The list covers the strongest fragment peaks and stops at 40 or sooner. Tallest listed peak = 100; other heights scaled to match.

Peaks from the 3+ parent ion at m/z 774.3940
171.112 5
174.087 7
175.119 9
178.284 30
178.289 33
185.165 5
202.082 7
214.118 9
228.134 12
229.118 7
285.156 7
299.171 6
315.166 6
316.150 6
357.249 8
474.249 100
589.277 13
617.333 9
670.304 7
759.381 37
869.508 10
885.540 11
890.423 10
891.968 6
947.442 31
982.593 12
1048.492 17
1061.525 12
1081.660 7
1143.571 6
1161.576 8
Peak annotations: 175.119 -> y1; 474.249 -> y4; 589.277 -> y5; 759.381 -> y7; 890.423 -> y8; 947.442 -> y9; 1048.492 -> y10; 1161.576 -> y11; 202.082 -> b2; 315.166 -> b3; 1061.525 -> b10; 1143.571 -> b11-NH3; 174.087 -> a2; 171.112 -> int. LG; 228.134 -> int. NL; 229.118 -> int. VE; 285.156 -> int. LGN; 316.150 -> int. SVE
What it could be:
* NSLGNLFSVEVLTGMGIDPAMR (0.99)
Modifications: none
Molecular formula: C100H165N27O32S2
Monoisotopic mass: 2320.1555 Da
Share of listed intensity explained: 66%
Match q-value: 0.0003
Protein: Ribosomal RNA small subunit methyltransferase A (rsmA, Q8XA14)
Stretches of unproven order: N1-S2, G4-E10, G16-I17, P19-M21

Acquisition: The sample derives from Escherichia coli. The protease here was trypsin. What were the spectra measured on? Orbitrap Fusion Lumos.